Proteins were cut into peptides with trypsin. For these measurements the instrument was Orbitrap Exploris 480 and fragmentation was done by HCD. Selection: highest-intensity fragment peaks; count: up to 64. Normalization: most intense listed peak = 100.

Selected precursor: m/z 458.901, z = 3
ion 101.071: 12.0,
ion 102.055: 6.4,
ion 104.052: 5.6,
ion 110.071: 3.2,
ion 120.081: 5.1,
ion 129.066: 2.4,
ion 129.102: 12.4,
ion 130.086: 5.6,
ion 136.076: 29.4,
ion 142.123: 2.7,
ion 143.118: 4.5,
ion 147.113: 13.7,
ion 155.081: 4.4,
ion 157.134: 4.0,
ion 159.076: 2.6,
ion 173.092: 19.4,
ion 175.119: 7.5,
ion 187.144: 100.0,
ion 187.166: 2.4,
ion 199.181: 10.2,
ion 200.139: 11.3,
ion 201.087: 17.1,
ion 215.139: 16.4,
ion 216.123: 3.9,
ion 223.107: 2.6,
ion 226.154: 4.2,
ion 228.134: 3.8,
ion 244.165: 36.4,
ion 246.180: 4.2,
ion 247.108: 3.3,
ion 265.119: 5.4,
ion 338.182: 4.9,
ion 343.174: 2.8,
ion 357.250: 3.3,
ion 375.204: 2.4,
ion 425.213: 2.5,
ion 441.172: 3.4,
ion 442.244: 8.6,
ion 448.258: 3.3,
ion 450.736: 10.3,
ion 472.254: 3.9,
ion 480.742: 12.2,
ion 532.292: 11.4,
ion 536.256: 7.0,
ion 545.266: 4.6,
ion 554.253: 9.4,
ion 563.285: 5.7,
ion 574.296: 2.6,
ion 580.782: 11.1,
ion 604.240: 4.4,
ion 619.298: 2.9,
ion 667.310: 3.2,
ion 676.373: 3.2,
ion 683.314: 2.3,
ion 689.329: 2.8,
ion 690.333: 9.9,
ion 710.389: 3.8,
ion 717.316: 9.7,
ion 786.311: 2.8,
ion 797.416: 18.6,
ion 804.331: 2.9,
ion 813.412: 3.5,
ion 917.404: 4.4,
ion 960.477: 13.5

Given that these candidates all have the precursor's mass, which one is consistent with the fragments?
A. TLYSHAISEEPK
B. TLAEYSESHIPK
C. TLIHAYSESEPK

Result: B, TLAEYSESHIPK.

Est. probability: 99%
Marked peaks: 102.06 (Imm-E), 110.07 (Imm-H), 129.10 (y1-H2O), 130.09 (y1-NH3), 136.08 (Imm-Y), 147.11 (y1), 173.09 (AE-CO internal), 187.14 (a2), 201.09 (AE internal), 215.14 (b2), 226.15 (y2-H2O), 244.17 (y2), 338.18 (SHI internal), 357.25 (y3), 441.17 (SESH internal), 480.74 (y8^2), 536.26 (y9-H2O^2), 545.27 (y9^2), 580.78 (y10^2), 710.39 (y6), 797.42 (y7), 960.48 (y8)